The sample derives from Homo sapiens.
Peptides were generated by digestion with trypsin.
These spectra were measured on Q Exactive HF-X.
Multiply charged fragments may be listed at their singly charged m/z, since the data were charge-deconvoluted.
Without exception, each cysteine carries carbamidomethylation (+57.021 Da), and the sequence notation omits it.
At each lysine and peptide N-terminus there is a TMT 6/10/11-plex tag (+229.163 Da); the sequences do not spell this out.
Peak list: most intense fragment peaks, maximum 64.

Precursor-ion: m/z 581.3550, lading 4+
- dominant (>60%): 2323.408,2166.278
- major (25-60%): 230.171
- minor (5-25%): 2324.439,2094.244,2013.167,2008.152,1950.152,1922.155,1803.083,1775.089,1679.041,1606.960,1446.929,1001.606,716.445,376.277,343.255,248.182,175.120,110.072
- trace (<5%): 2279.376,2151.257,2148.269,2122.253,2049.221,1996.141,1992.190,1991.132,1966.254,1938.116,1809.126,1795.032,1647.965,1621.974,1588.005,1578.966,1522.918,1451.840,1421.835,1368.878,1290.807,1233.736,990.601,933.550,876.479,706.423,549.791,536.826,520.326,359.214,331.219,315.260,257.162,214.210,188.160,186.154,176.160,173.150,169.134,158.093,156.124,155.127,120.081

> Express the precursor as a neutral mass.
Multiplying (m/z − 1.00728) by 4 gives a neutral mass of 2321.391 Da.

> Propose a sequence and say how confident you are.
TSTNKVKCPVFVVR [0.99]

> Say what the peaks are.
230.171 -> intact tag, 175.120 -> y1, 1803.083 -> b10, 1950.152 -> b11, 1606.960 -> b8, 1775.089 -> a10, 1446.929 -> b7, 716.445 -> y6, 1922.155 -> a11, 331.219 -> b1, 120.081 -> immonium F, 1578.966 -> a8, 990.601 -> b5, 1233.736 -> y8, 2049.221 -> b12, 520.326 -> y4, 158.093 -> y1-17, 876.479 -> y7, 1992.190 -> y13, 536.826 -> b6-17(2+), 257.162 -> y2-17

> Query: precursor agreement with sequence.
With a calculated m/z of 581.3538, the error comes to +2.0 ppm.